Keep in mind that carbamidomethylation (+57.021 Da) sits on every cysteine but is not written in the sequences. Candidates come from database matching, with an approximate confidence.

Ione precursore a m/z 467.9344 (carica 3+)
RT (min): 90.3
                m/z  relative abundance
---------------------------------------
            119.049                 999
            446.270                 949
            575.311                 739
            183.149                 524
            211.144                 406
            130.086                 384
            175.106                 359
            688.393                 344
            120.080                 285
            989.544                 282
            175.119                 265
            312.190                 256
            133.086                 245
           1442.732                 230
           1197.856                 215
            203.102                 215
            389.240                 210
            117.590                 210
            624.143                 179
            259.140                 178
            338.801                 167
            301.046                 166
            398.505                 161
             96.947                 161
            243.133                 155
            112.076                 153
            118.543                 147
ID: TTPLTSILEGITR (secure, 99%)
Modifications: none
Formula: C61H108N16O21
Theoretical neutral mass: 1400.7875 Da
Mass error: -4.4 ppm
Bonds covered: 6 of 12
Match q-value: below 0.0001
Taxon: Nitrospira moscoviensis
Measured neutral mass: 1400.781 Da
Annotation: {"446.270": "y_4", "575.311": "y_5", "175.106": "a_2", "688.393": "y_6", "989.544": "y_9", "175.119": "y_1", "312.190": "internal TPL", "203.102": "b_2", "259.140": "y_2-17"}

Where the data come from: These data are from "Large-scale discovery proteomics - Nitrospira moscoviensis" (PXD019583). The sample comes from Nitrospira moscoviensis. Recorded for this sample: run type: fraction series; strain: M-1; genome: NZ_CP011801.1; material: cells; medium: NOB mineral salts medium with nitrite; setting: membrane bioreactor, steady state; extract: soluble protein fraction, high pH reversed-phase fractionated; fraction: high pH fraction 6. Enzymatic digestion was performed using trypsin. Spectra were acquired on Q Exactive.